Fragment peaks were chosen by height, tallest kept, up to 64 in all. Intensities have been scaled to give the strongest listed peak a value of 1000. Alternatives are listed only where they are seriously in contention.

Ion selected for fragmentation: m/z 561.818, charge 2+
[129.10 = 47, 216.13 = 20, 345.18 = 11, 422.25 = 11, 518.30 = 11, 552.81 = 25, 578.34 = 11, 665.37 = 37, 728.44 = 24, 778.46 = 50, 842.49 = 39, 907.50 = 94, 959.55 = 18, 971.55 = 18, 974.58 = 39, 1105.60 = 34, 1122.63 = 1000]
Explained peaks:
  578.34 y4
  665.37 y5
  778.46 y6
  907.50 y7
  518.30 y8^2
  216.13 b2
  345.18 b3
  552.81 precursor-18^2
  1122.63 precursor
Likeliest peptide: SKELSKRQF, 99%
Molecular formula: C49H83N15O15; Intensity explained: 85%; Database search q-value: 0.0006; Taxon: Homo sapiens; Observed mass: 1121.621 Da

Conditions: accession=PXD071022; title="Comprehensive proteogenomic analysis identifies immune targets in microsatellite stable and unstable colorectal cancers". Organism of origin: Homo sapiens. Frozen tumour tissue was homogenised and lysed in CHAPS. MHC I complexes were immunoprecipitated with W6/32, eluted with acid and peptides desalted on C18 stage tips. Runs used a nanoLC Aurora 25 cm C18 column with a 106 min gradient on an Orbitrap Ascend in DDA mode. Sample details: material: primary tumor tissue (colon); clinical group: colorectal adenocarcinoma; extract: HLA class I peptides (W6/32 immunoprecipitation). No protease step here; the peptides were measured undigested. The mass spectrometer used for acquisition was Orbitrap Ascend.